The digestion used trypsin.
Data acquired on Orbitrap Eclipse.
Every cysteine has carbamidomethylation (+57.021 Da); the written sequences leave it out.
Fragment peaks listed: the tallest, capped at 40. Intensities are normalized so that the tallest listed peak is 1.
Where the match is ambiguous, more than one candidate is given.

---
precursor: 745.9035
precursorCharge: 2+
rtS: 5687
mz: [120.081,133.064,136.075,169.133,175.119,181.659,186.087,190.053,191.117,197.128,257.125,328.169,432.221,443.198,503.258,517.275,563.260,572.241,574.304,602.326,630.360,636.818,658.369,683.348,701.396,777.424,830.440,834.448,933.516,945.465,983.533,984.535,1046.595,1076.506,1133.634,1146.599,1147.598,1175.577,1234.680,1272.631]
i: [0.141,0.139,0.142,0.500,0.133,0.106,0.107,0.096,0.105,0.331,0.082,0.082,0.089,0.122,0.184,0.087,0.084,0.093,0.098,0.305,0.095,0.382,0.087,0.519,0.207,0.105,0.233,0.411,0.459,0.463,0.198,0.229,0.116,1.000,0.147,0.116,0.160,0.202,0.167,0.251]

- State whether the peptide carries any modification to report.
  No modification to report.

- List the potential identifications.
    NAATSIVGFISPTGR | near certain, 99%

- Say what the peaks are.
  933.516 -> y(9), 834.448 -> y(8), 1234.680 -> y(12), 1133.634 -> y(11), 120.081 -> Imm-F, 175.119 -> y(1), 1046.595 -> y(10), 186.087 -> b(2), 777.424 -> y(7), 630.360 -> y(6), 517.275 -> y(5), 257.125 -> b(3)
Apparently also in the isolation window: FAPVMDEVVAAADR [z=2] - 432.221 -> y(4), 503.258 -> y(5), 602.326 -> y(6), 701.396 -> y(7), 830.440 -> y(8), 945.465 -> y(9), 1076.506 -> y(10), 1175.577 -> y(11), 1272.631 -> y(12)